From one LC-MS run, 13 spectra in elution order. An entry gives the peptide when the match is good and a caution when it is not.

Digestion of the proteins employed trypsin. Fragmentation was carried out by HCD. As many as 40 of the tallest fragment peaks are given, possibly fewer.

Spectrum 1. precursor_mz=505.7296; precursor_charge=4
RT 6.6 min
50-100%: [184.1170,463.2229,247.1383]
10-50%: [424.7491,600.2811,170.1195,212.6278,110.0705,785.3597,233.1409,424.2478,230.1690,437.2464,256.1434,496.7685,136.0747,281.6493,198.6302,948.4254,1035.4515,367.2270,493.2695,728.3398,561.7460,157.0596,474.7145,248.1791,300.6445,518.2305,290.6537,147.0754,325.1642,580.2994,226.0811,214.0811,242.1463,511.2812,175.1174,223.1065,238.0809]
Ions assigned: no ion series assigned
Likeliest peptide: no confident match
Neutral mass: 2018.889 Da

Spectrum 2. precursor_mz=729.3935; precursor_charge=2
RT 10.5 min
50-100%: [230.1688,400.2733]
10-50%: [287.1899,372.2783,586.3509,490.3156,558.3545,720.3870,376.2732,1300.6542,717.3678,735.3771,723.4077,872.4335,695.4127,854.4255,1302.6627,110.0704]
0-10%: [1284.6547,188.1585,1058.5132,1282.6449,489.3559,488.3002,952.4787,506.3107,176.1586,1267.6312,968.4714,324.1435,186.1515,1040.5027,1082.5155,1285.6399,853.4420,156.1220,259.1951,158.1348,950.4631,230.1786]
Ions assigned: no ion series assigned
Likeliest peptide: none found
Neutral mass: 1456.772 Da

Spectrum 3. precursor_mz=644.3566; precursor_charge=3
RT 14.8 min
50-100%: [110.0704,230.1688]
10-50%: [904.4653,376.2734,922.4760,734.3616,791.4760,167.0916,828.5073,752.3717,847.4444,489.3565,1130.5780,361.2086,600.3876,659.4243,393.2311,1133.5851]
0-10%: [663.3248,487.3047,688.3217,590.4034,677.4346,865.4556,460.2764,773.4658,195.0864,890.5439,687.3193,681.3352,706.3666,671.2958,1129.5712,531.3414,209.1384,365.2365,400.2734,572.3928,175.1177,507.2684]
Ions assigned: no ion series assigned
Likeliest peptide: unassigned
Neutral mass: 1930.048 Da

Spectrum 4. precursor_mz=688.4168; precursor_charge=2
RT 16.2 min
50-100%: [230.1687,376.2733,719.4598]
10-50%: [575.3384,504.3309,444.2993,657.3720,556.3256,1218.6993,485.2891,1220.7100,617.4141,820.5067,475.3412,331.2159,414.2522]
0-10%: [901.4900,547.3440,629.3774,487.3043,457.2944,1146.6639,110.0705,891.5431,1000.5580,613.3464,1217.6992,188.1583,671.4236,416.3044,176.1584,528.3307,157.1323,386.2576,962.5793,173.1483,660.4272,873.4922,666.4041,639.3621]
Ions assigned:
* 376.2733 = y1 +K(tmt)
* 475.3412 = y2 +V
* 719.4598 = y4 +PF
* 820.5067 = y5 +T
* 891.5431 = y6 +A
* 962.5793 = y7 +A
* 414.2522 = b2 +(tmt)-PS
* 485.2891 = b3 +A
* 556.3256 = b4 +A
* 657.3720 = b5 +T
* 901.4900 = b7 +PF
* 1000.5580 = b8 +V
* 639.3621 = b5-H2O
* 386.2576 = a2
* 457.2944 = a3
* 528.3307 = a4
* 629.3774 = a5
* 873.4922 = a7
* 230.1687 = cleaved tag
Likeliest peptide: (tmt)-PSAATPFVK(tmt) (very strong)
Explained intensity: 59%
Neutral mass: 1374.819 Da
Residues whose order the peaks leave open: P1-S2, P6-F7

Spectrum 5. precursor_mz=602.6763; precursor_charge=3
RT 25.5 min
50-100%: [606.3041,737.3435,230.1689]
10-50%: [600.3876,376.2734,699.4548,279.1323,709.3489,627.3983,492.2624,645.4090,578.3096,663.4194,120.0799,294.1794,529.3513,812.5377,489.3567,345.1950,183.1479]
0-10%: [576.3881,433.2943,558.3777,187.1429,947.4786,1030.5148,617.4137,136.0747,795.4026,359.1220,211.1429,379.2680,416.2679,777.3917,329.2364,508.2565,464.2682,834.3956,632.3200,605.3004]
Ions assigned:
* 376.2734 = y1 +K(tmt)
* 489.3567 = y2 +L
* 576.3881 = y3 +S
* 663.4194 = y4 +S
* 345.1950 = b1 +(tmt)-D
* 492.2624 = b2 +F
* 606.3041 = b3 +N
* 737.3435 = b4 +M
* 834.3956 = b5 +P
* 947.4786 = b6 +L
* 1030.5148 = b7 +T(-h2o)
* 558.3777 = y3-H2O
* 645.4090 = y4-H2O
* 464.2682 = a2
* 578.3096 = a3
* 709.3489 = a4
* 183.1479 = int. PL-CO
* 211.1429 = int. PL
* 294.1794 = int. PLT(-h2o)
* 120.0799 = imm(F)
* 230.1689 = cleaved tag
Likeliest peptide: (tmt)-DFNMPLT(-h2o)ISSLK(tmt) (weak); else (tmt)-DFNMPLTIS(-h2o)SLK(tmt) (very weak); else (tmt)-DFNMPLTISS(-h2o)LK(tmt) (very weak)
Same sequence; the site is what is uncertain.
Neutral mass: 1805.007 Da

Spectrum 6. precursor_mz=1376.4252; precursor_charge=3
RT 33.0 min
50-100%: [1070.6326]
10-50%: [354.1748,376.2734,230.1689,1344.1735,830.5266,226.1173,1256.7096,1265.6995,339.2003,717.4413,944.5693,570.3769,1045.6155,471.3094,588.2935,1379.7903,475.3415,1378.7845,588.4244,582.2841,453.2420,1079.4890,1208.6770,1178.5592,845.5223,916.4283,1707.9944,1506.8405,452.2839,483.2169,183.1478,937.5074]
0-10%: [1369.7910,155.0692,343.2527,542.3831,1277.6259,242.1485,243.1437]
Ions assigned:
* 376.2734 = y1 +K(tmt)
* 475.3415 = y2 +V
* 588.4244 = y3 +L
* 845.5223 = y5 +QE
* 1070.6326 = y7 +PQ
* 1256.7096 = y8 +W
* 1369.7910 = y9 +I
* 1707.9944 = y12 +PIQ
* 343.2527 = b1 +(tmt)-L
* 471.3094 = b2 +Q
* 570.3769 = b3 +V
* 717.4413 = b4 +F
* 830.5266 = b5 +L
* 944.5693 = b6 +N
* 1045.6155 = b7 +T
* 1208.6770 = b8 +Y
* 1265.6995 = b9 +G
* 1378.7845 = b10 +I
* 1506.8405 = b11 +Q
* 542.3831 = a3
* 226.1173 = int. PQ
* 242.1485 = int. IQ
* 339.2003 = int. PIQ
* 354.1748 = int. PQQ
* 452.2839 = int. PIQI
* 453.2420 = int. PQQV
* 483.2169 = int. PQQE
* 582.2841 = int. PQQVE
* 230.1689 = cleaved tag
* 1379.7903 = b10 M+1
Likeliest peptide: (tmt)-LQVFLNTYGIQTQTPQQVEPIQIWPQQELVK(tmt) selected as M+2 (very strong)
Explained intensity: 83%
Neutral mass: 4126.254 Da (M+2 peak)
Residues whose order the peaks leave open: T12-E19, P20-Q22, P25-Q26, Q27-E28

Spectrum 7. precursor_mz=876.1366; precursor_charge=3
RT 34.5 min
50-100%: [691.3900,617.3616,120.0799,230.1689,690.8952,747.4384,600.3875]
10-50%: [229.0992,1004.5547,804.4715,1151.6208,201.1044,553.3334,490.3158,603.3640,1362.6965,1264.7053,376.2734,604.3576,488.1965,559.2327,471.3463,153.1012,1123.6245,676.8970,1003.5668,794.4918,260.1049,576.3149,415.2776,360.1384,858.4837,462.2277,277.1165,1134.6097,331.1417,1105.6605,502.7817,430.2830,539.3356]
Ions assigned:
* 376.2734 = y1 +K(tmt)
* 490.3158 = y2 +N
* 604.3576 = y3 +N
* 691.3900 = y4 +S
* 804.4715 = y5 +I
* 1003.5668 = y7 +QA
* 1134.6097 = y8 +M
* 1362.6965 = y10 +PM
* 471.3463 = b2 +K(tmt)I
* 600.3875 = b3 +E
* 1004.5547 = b6 +FEQ
* 502.7817 = b6++
* 1151.6208 = b7 +F
* 576.3149 = b7++
* 1264.7053 = b8 +L
* 858.4837 = b5-H2O
* 1123.6245 = a7
* 201.1044 = int. PM-CO
* 229.0992 = int. PM
* 260.1049 = int. MQ
* 277.1165 = int. EF
* 331.1417 = int. MQA
* 360.1384 = int. PMM
* 488.1965 = int. PMMQ
* 559.2327 = int. PMMQA
* 120.0799 = imm(F)
* 230.1689 = cleaved tag
Likeliest peptide: K(tmt)IEFEQFLPMMQAISNNK(tmt) (strong)
Explained intensity: 69%
Neutral mass: 2625.388 Da
Residues whose order the peaks leave open: K1-I2, F4-Q6, P9-M10, Q12-A13

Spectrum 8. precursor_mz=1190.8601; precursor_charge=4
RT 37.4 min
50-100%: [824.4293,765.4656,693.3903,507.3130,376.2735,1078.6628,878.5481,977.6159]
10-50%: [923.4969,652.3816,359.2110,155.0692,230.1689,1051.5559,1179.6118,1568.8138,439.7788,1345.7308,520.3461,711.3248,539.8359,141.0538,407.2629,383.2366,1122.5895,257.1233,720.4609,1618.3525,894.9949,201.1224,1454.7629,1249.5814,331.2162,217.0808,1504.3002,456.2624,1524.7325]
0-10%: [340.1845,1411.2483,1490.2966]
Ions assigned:
* 376.2735 = y1 +K(tmt)
* 507.3130 = y2 +M
* 693.3903 = y3 +W
* 824.4293 = y4 +M
* 923.4969 = y5 +V
* 1051.5559 = y6 +Q
* 1122.5895 = y7 +A
* 1179.6118 = y8 +G
* 1524.7325 = y11 +SEE
* 359.2110 = b1 +(tmt)-E
* 456.2624 = b2 +P
* 652.3816 = b4 +PV
* 765.4656 = b5 +L
* 878.5481 = b6 +I
* 977.6159 = b7 +V
* 1078.6628 = b8 +T
* 1345.7308 = b22++
* 1411.2483 = b23++ +M
* 1454.7629 = b24++ +S
* 1504.3002 = b25++ +V
* 1568.8138 = b26++ +E
* 1618.3525 = b27++ +V
* 331.2162 = a1
* 201.1224 = int. VT
* 217.0808 = int. SE
* 257.1233 = int. QQ
* 340.1845 = int. PLE
* 407.2629 = int. PPVL
* 520.3461 = int. PPVLI
* 711.3248 = int. PLEDQQ
* 230.1689 = cleaved tag
Likeliest peptide: (tmt)-EPPVLIVTPLEDQQVFVGDRVEMSVEVSEEGAQVMWMK(tmt) selected as M+1 (strong); else (tmt)-EPPVLIVTPLEDQQVFVGDRVEM(ox)AVEVSEEGAQVMWMK(tmt) selected as M+1 (very weak)
Another sequence also explains some of the peaks.
Explained intensity: 88%
Neutral mass: 4759.411 Da (M+1 peak)
Residues whose order the peaks leave open: P3-V4, P9-E22, S28-E30

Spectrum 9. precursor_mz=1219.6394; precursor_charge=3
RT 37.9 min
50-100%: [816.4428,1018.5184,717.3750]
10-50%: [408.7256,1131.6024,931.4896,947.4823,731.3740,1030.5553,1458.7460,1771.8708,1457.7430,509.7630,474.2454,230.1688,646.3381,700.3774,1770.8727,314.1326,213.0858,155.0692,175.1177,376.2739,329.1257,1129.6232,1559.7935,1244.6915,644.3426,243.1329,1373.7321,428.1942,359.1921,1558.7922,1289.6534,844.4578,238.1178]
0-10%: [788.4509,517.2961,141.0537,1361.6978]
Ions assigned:
* 175.1177 = y1 +R
* 1018.5184 = y8
* 509.7630 = y8++
* 717.3750 = b4
* 1030.5553 = b7 +IAE
* 1131.6024 = b8 +T
* 1244.6915 = b9 +L
* 1559.7935 = b11 +WE
Likeliest peptide: (tmt)-MIDQIAETLWEQVLK(tmt)PLGDNLMEENIR (moderate)
Neutral mass: 3655.896 Da

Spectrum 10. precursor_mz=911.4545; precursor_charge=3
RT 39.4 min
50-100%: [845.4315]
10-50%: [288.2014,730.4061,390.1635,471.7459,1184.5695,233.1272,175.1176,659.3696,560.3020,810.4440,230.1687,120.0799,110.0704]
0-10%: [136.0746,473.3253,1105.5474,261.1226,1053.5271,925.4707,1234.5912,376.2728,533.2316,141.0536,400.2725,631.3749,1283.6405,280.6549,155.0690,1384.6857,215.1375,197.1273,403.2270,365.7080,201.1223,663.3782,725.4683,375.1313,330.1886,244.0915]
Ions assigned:
* 175.1176 = y1 +R
* 288.2014 = y2 +L
* 403.2270 = y3 +D
* 663.3782 = y5 +FI
* 810.4440 = y6 +F
* 925.4707 = y7 +D
* 1053.5271 = y8 +Q
* 1184.5695 = y9 +M
* 1283.6405 = y10 +V
* 1384.6857 = y11 +T
* 400.2725 = b2 +(tmt)-GI
* 560.3020 = b3 +C(cam)
* 659.3696 = b4 +V
* 730.4061 = b5 +A
* 845.4315 = b6 +D
* 1105.5474 = b8 +PY
* 1234.5912 = b9 +E
* 631.3749 = a4
* 197.1273 = int. IT-H2O
* 201.1223 = int. TV
* 215.1375 = int. IT
* 233.1272 = int. PY-CO
* 244.0915 = int. QD
* 261.1226 = int. PY
* 375.1313 = int. MQD
* 390.1635 = int. PYE
* 120.0799 = imm(F)
* 136.0746 = imm(Y)
* 230.1687 = cleaved tag
Likeliest peptide: (tmt)-GIC(cam)VADPYEITVMQDFFIDLR selected as M+1 (very strong)
Explained intensity: 83%
Neutral mass: 2731.342 Da (M+1 peak)
Residues whose order the peaks leave open: G1-I2, P7-Y8, F17-I18

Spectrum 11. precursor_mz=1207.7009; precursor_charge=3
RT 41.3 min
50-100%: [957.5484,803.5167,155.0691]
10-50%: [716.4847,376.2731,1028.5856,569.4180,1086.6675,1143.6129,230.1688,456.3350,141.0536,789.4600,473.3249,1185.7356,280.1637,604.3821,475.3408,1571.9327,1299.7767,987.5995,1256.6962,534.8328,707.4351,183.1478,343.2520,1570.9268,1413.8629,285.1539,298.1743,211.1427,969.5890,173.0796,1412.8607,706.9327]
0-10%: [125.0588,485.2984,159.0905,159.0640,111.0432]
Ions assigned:
* 376.2731 = y1 +K(tmt)
* 475.3408 = y2 +V
* 604.3821 = y3 +E
* 789.4600 = y5 +GQ
* 957.5484 = y7 +PA
* 1028.5856 = y8 +A
* 1143.6129 = y9 +D
* 1256.6962 = y10 +L
* 343.2520 = b1 +(tmt)-L
* 456.3350 = b2 +L
* 569.4180 = b3 +L
* 716.4847 = b4 +F
* 803.5167 = b5 +S
* 987.5995 = b7 +PS
* 1086.6675 = b8 +V
* 1185.7356 = b9 +V
* 1299.7767 = b10 +N
* 1412.8607 = b11 +L
* 1570.9268 = b13 +GT
* 969.5890 = b7-H2O
* 183.1478 = int. PL-CO
* 211.1427 = int. PL
* 280.1637 = int. PLS-H2O
* 285.1539 = int. NLG
* 298.1743 = int. PLS
* 230.1688 = cleaved tag
* 1413.8629 = b11 M+1
* 1571.9327 = b13 M+1
Likeliest peptide: (tmt)-LLLFSPSVVNLGTPLSVGVQLLDAPAGQEVK(tmt) selected as M+1 (very strong)
Explained intensity: 78%
Neutral mass: 3620.081 Da (M+1 peak)
Residues whose order the peaks leave open: P6-S7, G12-T13, P14-L21, P25-A26, G27-Q28

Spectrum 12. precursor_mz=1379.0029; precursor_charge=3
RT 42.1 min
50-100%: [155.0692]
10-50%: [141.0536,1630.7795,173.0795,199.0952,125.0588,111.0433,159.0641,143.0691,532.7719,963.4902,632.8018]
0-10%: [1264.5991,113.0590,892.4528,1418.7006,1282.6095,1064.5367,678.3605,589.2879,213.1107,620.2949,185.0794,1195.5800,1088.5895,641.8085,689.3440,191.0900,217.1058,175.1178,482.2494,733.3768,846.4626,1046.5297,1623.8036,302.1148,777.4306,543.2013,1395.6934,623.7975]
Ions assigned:
* 175.1178 = y1 +R
* 620.2949 = y6
* 733.3768 = y7 +L
* 846.4626 = y8 +L
* 1088.5895 = y10 +LE
* 1418.7006 = y13 +TND
* 1630.7795 = y15 +PD
* 678.3605 = b4
* 777.4306 = b5 +V
* 892.4528 = b6 +D
* 963.4902 = b7 +A
* 1064.5367 = b8 +T
* 1195.5800 = b9 +M
* 1282.6095 = b10 +S
* 1395.6934 = b11 +I
* 1623.8036 = b13 +LD
* 1046.5297 = b8-H2O
* 1264.5991 = b10-H2O
* 543.2013 = int. PDTND
Likeliest peptide: (tmt)-YLGDVDATMSILDISMMTGFIPDTNDLELLSSGVDR selected as M+1 (strong)
Explained intensity: 30%
Neutral mass: 4133.987 Da (M+1 peak)
Residues whose order the peaks leave open: Y1-D4, L12-D13, I14-I21, P22-D23, T24-D26, L27-E28, S31-D35

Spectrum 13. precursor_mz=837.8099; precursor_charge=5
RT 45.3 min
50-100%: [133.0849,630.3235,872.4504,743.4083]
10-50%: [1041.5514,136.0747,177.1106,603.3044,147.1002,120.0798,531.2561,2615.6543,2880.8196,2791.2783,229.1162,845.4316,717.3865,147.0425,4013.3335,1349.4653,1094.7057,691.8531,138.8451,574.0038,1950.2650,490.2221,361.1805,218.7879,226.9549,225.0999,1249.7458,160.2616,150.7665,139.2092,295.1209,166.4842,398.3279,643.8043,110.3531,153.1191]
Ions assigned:
* 361.1805 = y3 +GER
* 490.2221 = y4 +E
* 603.3044 = y5 +I
* 845.4316 = y7 +EL
* 1041.5514 = y9 +PV
* 531.2561 = b3 +(tmt)-GDE
* 630.3235 = b4 +V
* 743.4083 = b5 +I
* 872.4504 = b6 +E
* 229.1162 = int. EV
* 120.0798 = imm(F)
* 136.0747 = imm(Y)
Likeliest peptide: (tmt)-GDEVIEYDGEFSADTLVEFLLDVLEDPVELIEGER selected as M+1 (weak); else (tmt)-GDEVIEYDGEFSADTIVEFLLDVLEDPVELIEGER selected as M+1 (weak)
The I/L forms fit the peaks equally well.
Neutral mass: 4184.013 Da (M+1 peak)